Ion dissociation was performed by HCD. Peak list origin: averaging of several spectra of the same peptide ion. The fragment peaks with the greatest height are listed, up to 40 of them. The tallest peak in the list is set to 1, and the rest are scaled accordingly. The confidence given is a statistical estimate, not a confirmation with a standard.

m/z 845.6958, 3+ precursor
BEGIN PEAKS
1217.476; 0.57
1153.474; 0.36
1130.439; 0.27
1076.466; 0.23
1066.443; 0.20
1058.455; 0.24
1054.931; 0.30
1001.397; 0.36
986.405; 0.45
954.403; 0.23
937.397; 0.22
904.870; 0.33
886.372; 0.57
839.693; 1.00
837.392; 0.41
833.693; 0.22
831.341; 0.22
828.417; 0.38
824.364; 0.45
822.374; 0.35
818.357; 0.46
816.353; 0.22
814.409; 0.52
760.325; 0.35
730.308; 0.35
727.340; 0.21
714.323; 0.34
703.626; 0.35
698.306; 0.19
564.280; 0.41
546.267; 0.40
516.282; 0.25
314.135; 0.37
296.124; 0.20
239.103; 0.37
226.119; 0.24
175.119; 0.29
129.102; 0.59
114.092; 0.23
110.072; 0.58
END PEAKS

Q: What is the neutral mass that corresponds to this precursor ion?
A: 2534.066 Da, where the mass equals 3 times (m/z − 1.00728).

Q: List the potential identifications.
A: (+42.01)-VDGLHYFSDNKSEDGDQTYM(+15.99)R 99%

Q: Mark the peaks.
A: [(175.119, "y1"), (714.323, "y5"), (886.372, "y7"), (1001.397, "y8"), (1130.439, "y9"), (1217.476, "y10"), (730.308, "y12++"), (831.341, "y14++"), (904.870, "y15++"), (986.405, "y16++"), (1054.931, "y17++"), (760.325, "y19+++"), (314.135, "b3"), (564.280, "b5"), (727.340, "b6"), (1076.466, "b9"), (822.374, "y7-CH4SO"), (937.397, "y8-CH4SO"), (1066.443, "y9-CH4SO"), (1153.474, "y10-CH4SO"), (698.306, "y12-CH4SO++"), (954.403, "y16-CH4SO++"), (239.103, "b2-H2O"), (296.124, "b3-H2O"), (546.267, "b5-H2O"), (1058.455, "b9-H2O"), (816.353, "b14-H2O++"), (114.092, "a1"), (824.364, "parent-CH4SO+++"), (839.693, "parent-H2O+++"), (110.072, "Imm-H")]